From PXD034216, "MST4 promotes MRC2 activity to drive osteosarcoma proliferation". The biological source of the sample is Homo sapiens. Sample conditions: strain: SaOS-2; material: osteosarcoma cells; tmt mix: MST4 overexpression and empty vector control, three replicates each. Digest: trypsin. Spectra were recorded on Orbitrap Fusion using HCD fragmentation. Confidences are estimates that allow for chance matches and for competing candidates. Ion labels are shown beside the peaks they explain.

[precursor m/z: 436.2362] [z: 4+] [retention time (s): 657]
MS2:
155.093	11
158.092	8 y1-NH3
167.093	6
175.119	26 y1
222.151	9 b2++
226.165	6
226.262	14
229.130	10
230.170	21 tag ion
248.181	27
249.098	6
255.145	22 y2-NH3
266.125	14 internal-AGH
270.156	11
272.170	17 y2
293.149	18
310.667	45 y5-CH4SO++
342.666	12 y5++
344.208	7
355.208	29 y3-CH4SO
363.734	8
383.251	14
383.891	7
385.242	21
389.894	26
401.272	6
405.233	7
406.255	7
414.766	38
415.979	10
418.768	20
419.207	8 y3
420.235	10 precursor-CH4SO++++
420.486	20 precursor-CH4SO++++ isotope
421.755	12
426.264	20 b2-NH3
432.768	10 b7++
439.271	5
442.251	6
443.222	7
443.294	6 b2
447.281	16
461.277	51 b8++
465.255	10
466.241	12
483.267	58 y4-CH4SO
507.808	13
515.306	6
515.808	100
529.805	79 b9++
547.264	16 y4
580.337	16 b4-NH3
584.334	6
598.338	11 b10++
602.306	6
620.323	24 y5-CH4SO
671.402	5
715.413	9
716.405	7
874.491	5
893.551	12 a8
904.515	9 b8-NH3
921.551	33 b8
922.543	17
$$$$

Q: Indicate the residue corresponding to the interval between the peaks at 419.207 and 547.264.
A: Spacing 128.057 -> glutamine (Q), residue mass 128.059.

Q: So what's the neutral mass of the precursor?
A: Applying (m/z − 1.00728) × 4 yields 1740.916 Da.

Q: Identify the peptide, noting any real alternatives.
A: (+229.16)-GRPGPVAGHHQM(+15.99)PR
How sure: 99%

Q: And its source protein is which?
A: Protein transport protein Sec31A (SEC31A, O94979), residues 812 to 825.

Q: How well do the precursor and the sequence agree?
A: 0.0 ppm, based on a calculated m/z of 436.2362.